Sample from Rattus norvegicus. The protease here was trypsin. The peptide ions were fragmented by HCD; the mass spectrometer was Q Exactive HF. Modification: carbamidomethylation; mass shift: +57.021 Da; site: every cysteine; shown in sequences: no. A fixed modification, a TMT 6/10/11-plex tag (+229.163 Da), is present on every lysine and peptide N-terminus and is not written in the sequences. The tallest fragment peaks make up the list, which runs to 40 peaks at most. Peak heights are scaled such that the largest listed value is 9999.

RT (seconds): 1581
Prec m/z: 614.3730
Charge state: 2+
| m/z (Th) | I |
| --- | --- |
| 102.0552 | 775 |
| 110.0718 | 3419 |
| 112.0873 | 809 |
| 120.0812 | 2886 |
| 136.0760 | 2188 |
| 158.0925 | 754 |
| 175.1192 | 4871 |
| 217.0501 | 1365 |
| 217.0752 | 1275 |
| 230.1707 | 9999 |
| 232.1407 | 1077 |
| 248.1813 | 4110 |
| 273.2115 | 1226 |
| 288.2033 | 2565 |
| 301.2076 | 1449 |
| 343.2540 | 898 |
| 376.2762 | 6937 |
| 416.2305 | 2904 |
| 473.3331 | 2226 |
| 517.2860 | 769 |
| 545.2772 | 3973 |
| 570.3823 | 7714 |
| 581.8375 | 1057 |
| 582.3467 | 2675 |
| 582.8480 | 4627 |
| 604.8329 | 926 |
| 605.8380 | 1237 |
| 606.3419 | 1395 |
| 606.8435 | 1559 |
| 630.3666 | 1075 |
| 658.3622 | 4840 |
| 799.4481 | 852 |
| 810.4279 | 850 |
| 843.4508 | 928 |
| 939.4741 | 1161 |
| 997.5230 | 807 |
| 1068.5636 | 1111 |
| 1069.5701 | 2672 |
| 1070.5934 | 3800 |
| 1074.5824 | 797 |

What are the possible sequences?
#1 ADELPPK [high]

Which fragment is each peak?
376.28 = y1 | 473.33 = y2 | 570.38 = y3 | 301.21 = b1 | 416.23 = b2 | 545.28 = b3 | 658.36 = b4 | 273.21 = a1 | 517.29 = a3 | 630.37 = a4 | 102.06 = imm. E | 230.17 = whole tag

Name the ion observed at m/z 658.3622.
At m/z 658.3622: b4, corresponding to the first 4 residues (ADEL), charge 1+.

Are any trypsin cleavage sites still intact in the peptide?
The peptide contains none.

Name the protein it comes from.
Protein PRRC2A (Prrc2a, Q6MG48), residues 965 to 971; number of other genes with the same peptide: 1.

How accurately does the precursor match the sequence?
The computed m/z is 614.3711; the error is therefore +3.1 ppm.